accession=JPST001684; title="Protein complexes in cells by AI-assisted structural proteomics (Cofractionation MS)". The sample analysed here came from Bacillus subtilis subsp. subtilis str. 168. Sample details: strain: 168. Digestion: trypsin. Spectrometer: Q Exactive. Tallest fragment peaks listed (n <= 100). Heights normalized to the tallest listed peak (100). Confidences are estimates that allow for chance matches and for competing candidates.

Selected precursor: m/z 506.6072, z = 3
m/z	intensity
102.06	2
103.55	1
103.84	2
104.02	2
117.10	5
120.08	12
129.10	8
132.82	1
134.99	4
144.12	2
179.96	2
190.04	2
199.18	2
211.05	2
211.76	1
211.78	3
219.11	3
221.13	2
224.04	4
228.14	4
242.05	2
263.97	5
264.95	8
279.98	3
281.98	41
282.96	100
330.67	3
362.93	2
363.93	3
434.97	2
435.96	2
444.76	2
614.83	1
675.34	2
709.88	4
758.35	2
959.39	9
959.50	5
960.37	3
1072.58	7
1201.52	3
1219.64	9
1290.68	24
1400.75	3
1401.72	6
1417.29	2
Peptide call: VQAFLALDEERAR
Certainty: 99%
Not ruled out: none found
Modifications: none; Molecular formula: C66H108N20O21; Monoisotopic mass: 1516.7998 Da; Precursor mass error: -0.0 ppm; Cleavages seen: 6 of 12; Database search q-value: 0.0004; Protein: Glutamyl-tRNA(Gln) amidotransferase subunit A (gatA, O06491); Residues: 40-52; Protein's organism: Bacillus subtilis
Fragment ions: immonium E 102.06; immonium F 120.08; b2+ 228.14; y5++ 330.67; y12++ 709.88; y6-NH3+ 758.35; y8+ 959.50; y9+ 1072.58; y10+ 1219.64; y11+ 1290.68; y12-H2O+ 1400.75; y12-NH3+ 1401.72